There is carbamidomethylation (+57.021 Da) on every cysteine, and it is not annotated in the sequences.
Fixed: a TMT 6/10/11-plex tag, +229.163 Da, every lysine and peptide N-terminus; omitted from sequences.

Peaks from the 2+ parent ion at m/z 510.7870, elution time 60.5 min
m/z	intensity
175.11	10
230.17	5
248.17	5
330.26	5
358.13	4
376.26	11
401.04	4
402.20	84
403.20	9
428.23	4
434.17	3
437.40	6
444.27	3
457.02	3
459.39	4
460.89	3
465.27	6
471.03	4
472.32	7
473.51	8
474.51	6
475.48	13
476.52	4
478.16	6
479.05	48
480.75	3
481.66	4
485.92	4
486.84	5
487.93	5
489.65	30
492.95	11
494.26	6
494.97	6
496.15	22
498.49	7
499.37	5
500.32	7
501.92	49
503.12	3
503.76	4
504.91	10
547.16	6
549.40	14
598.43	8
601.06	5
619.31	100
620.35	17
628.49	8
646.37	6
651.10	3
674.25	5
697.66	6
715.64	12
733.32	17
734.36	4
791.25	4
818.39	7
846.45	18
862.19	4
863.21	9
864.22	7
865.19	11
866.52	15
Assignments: y1 = 175.11, y4 = 472.32, y5 = 619.31, b2 = 402.20, b3 = 549.40, b4 = 646.37, b5 = 733.32, b6 = 846.45, parent-H2O++ = 501.92, b2 isotope = 403.20, y5 isotope = 620.35
Possible peptides: {"GDFPSLR": "99%"}
Chemical formula: C43[13C]4H74N11[15N]O13
Mass error: -0.8 ppm
Cleavages seen: 5 of 6
Order not fixed by the main ion series: G1-D2

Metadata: The sample was obtained from Homo sapiens. Conditions of this sample: run type: fraction series; material: hiPSC-derived pancreatic endocrine cells and adult pancreatic islets (mixed in TMT pool); extract: basic pH reversed-phase peptide fraction. Digestion protease: trypsin. Which instrument and fragmentation? Orbitrap Fusion and CID. Fragment tolerance: 0.5 m/z.